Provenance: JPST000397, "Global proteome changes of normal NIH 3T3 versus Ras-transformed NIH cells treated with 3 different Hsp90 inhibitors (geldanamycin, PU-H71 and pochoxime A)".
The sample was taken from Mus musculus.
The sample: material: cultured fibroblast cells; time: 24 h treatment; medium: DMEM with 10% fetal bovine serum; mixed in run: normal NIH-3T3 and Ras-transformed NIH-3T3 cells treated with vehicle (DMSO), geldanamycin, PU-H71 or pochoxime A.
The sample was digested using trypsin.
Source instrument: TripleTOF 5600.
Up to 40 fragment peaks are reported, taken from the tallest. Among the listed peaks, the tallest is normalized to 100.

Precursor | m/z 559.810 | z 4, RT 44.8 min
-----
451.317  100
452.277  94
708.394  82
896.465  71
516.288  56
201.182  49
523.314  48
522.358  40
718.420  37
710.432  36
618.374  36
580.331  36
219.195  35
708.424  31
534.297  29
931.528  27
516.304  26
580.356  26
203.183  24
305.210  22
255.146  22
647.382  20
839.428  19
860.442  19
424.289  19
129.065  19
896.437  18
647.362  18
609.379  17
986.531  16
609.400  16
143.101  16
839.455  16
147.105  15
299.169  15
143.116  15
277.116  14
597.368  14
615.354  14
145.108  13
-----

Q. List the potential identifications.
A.
#1 (+304.21)-FAGQMGIQLFETSAK(+304.21) [99%]

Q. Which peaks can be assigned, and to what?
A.
internal AG: 129.065
internal FE: 277.116
internal GIQ: 299.169
cleaved tag: 305.210
a1: 424.289
y1: 451.317
b1: 452.277
y2: 522.358
b2: 523.314
b3: 580.331
y3: 609.379
b4: 708.394
y4: 710.432
b5: 839.428
y5: 839.455
b6: 896.465
y6: 986.531